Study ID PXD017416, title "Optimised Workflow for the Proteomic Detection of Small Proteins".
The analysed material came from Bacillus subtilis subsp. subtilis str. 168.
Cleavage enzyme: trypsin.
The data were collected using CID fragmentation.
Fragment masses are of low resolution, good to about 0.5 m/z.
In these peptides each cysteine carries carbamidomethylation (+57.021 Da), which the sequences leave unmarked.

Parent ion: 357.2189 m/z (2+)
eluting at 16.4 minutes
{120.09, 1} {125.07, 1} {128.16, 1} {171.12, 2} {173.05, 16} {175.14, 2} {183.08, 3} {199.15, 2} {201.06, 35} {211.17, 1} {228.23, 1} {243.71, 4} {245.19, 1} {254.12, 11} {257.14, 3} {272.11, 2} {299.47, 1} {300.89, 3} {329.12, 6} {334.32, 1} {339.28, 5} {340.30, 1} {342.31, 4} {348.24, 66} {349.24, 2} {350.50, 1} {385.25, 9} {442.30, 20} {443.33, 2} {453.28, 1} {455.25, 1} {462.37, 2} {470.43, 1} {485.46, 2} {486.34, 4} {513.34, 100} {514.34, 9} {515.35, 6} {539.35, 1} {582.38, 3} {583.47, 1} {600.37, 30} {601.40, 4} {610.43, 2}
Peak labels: 385.25 is y3 +PIR; 442.30 is y4 +G; 513.34 is y5 +A; 257.14 is y5^2+; 600.37 is y6 +S; 300.89 is y6^2+; 201.06 is b2 +IS; 272.11 is b3 +A; 329.12 is b4 +G; 582.38 is y6-H2O; 183.08 is b2-H2O; 254.12 is b3-H2O; 173.05 is a2; 348.24 is precursor-H2O^2+; 443.33 is y4 isotope; 514.34 is y5 isotope; 583.47 is y6-H2O isotope; 601.40 is y6 isotope
ID: ISAGPIR (0.98)
Formula: C31H56N10O9
Precursor mass error: +0.1 ppm
Explained intensity: 86%
Cleavages seen: 4 of 6
From protein: Enoyl-[acyl-carrier-protein] reductase [NADH] FabI (fabI, P54616)
Protein positions: 189-195
Protein's organism: Bacillus subtilis
Observed mass: 712.423 Da
Peptide ends: one end was not made by the enzyme